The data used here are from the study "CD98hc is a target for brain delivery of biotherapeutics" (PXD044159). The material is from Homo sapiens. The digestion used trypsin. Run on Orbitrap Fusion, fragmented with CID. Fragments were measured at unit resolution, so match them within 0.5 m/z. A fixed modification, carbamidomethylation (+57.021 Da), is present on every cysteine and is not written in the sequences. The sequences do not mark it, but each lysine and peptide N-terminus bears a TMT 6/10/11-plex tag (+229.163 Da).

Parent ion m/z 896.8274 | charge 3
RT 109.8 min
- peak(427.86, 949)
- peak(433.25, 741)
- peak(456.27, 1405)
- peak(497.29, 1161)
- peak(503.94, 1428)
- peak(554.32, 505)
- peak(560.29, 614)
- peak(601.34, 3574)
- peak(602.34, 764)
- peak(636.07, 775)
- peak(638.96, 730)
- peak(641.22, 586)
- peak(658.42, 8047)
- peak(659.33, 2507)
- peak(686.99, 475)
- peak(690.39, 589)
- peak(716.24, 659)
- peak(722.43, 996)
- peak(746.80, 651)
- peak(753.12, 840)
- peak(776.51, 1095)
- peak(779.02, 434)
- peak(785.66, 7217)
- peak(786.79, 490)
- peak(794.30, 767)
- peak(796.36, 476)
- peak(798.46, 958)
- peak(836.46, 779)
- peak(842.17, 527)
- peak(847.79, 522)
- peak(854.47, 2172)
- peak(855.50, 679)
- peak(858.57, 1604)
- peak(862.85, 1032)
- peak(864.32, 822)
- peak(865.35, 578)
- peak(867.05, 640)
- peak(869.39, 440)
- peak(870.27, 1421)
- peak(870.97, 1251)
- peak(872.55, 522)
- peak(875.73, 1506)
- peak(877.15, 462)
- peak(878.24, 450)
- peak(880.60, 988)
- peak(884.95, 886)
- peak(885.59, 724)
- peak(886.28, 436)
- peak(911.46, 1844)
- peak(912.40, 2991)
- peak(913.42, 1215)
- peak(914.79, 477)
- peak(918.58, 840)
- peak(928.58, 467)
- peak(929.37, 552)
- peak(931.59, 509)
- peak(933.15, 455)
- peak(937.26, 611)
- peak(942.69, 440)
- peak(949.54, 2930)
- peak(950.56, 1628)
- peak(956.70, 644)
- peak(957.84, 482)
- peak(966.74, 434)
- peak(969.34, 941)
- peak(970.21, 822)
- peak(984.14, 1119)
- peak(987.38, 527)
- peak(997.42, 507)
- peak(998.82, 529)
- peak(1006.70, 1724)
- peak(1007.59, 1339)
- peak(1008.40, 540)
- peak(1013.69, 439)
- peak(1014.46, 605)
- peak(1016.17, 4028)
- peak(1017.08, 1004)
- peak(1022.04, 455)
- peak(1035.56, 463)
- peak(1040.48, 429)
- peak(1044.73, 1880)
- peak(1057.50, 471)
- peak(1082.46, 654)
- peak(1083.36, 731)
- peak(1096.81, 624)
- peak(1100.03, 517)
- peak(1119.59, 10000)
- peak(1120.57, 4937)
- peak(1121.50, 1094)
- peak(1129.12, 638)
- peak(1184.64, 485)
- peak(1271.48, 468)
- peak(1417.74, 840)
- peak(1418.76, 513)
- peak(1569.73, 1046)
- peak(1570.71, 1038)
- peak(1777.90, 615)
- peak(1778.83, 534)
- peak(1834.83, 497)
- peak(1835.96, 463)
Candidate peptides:
  GPLGPAGGIGLP[+15.9949]GQSGSEGPVGPAGK, fair, 70%
Measured neutral mass: 2687.460 Da
Assigned peaks:
y7 2+	427.86
y2	433.25
y8 2+	456.27
b3	497.29
b10 2+	503.94
b4	554.32
y4	601.34
y4 M+1	602.34
y5	658.42
y5 M+1	659.33
b6	722.43
b15 2+	753.12
y15-H2O 2+	776.51
y15 2+	785.66
y7	854.47
y7 M+1	855.50
y17 2+	870.27
b18-H2O 2+	880.60
y8	911.46
b9-H2O	931.59
b9	949.54
b9 M+1	950.56
y20 2+	984.14
b21 2+	1016.17
b22-H2O 2+	1035.56
y9	1040.48
b22 2+	1044.73
b11	1119.59
b11 M+1	1120.57
y11	1184.64
b14	1417.74
b14 M+1	1418.76
y15	1569.73
y15 M+1	1570.71
b18	1777.90
b18 M+1	1778.83
b19	1834.83